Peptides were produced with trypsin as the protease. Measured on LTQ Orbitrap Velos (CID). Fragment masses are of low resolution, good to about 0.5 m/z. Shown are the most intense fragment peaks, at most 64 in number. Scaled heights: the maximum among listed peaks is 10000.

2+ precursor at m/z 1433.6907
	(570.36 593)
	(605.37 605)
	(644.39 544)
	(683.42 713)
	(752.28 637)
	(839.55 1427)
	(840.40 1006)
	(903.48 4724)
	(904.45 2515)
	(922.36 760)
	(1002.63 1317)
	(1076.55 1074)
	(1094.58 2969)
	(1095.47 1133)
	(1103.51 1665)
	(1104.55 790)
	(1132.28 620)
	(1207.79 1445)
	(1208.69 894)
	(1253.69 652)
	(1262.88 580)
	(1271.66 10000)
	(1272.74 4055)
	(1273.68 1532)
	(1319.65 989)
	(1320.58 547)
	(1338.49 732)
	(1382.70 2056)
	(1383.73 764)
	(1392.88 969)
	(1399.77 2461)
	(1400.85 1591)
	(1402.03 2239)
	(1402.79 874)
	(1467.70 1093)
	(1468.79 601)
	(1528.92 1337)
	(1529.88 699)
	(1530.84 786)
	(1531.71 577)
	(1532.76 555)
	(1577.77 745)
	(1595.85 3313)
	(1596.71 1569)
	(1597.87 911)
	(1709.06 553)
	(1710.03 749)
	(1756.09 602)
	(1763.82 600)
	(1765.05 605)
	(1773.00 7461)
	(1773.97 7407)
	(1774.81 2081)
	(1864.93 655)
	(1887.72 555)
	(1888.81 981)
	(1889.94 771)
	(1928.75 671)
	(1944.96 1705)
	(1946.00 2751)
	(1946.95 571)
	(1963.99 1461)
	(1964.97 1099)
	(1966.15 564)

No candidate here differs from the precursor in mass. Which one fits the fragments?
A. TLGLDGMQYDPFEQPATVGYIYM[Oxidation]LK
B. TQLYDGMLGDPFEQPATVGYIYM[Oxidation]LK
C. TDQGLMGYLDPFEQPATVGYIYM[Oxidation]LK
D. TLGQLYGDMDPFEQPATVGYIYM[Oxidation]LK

B, namely TQLYDGMLGDPFEQPATVGYIYM[Oxidation]LK. b and y ions that find a matching peak: 18 for A, 21 for B, 18 for C and 18 for D.

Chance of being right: 0.99
What each peak is: y4 (570.36), y5 +I (683.42), y7 +GY (903.48), y8 +V (1002.63), y9 +T (1103.51), y11 +PA (1271.66), y12 +Q (1399.77), y13 +E (1528.92), y15 +PF (1773.00), y17 +GD (1944.96), y22 2+ (1262.88), b8 (922.36), b10 +GD (1094.58), b12 +PF (1338.49), b13 +E (1467.70), b14 +Q (1595.85), b16 +PA (1763.82), b17 +T (1864.93), b18 +V (1963.99), y12-NH3 (1382.70), y15-NH3 (1756.09), b10-H2O (1076.55), b14-H2O (1577.77), b18-H2O (1946.00), b10 isotope (1095.47), y9 isotope (1104.55), y11 isotope (1272.74), y12-NH3 isotope (1383.73), y12 isotope (1400.85), b13 isotope (1468.79), y13 isotope (1529.88), b14 isotope (1596.71), y15 isotope (1773.97), b18 isotope (1964.97)